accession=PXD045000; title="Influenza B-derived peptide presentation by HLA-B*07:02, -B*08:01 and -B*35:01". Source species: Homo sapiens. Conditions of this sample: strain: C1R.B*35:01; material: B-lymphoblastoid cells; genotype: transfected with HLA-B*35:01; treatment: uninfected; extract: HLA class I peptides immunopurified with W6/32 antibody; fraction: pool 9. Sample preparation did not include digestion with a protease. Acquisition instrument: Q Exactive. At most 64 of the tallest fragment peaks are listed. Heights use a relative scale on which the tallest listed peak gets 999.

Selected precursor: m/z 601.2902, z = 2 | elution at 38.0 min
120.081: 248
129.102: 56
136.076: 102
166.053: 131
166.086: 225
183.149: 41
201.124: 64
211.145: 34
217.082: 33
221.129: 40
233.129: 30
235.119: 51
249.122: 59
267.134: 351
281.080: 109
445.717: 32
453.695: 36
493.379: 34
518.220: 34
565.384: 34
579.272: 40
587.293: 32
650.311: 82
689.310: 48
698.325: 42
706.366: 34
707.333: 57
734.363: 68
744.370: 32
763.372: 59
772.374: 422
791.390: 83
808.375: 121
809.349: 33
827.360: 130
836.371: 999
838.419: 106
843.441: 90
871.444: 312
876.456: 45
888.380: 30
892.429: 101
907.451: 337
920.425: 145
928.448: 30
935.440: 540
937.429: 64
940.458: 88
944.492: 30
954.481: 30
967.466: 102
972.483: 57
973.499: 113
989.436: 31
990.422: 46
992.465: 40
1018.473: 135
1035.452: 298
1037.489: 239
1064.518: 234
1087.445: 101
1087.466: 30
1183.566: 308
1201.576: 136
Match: FM[+15.9949]RQAGEVTF (99%)
Mods: oxidation on M2
Intensity explained: 51%
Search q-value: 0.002
Measured neutral mass: 1200.566 Da
Fragment matches:
166.09,y1+
267.13,y2+
579.27,b4+
650.31,b5+
707.33,b6+
836.37,b7+
935.44,b8+
249.12,y2-H2O+
772.37,b7-CH4SO+
871.44,b8-CH4SO+
1018.47,b9-H2O+
808.38,a7+
907.45,a8+
201.12,internal VT
120.08,imm. F
Probably co-isolated: FPREGFGEDM[+15.9949]/2 at m/z 600.76, with y1+ 166.05, y2+ 281.08, b5+ 587.29, b6+ 734.36, b8+ 920.43, b9+ 1035.45